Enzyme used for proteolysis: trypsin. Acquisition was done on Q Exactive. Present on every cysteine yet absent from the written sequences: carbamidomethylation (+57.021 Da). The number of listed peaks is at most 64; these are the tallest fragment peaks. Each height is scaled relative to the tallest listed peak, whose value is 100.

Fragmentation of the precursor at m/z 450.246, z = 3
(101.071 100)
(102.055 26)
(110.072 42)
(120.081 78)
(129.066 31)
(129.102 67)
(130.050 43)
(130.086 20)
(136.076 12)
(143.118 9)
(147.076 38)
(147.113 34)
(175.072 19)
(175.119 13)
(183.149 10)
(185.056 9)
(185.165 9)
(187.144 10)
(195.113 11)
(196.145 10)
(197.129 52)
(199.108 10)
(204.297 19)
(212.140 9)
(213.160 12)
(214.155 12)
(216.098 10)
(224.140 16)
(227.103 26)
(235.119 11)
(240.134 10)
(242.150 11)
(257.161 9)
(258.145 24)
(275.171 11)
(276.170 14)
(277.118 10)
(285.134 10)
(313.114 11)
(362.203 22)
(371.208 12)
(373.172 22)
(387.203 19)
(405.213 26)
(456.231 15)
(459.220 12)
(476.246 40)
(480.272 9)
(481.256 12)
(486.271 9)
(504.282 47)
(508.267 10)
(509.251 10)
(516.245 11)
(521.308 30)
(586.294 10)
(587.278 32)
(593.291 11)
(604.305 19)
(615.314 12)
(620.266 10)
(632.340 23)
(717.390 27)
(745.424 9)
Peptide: KFEVQLQNSQK (99%)
Theoretical neutral mass: 1347.7147 Da
Matched intensity: 52%
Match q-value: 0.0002
Measured neutral mass: 1347.716 Da
Fragment matches:
- 101.071: imm. Q
- 102.055: imm. E
- 120.081: imm. F
- 129.102: y1-18
- 130.086: y1-17
- 147.113: y1
- 257.161: y2-18
- 258.145: y2-17
- 275.171: y2
- 276.170: b2
- 362.203: y3
- 387.203: b3-18
- 405.213: b3
- 459.220: y4-17
- 476.246: y4
- 486.271: b4-18
- 504.282: b4
- 586.294: y5-18
- 587.278: y5-17
- 604.305: y5
- 615.314: b5-17
- 632.340: b5
- 717.390: y6
- 745.424: b6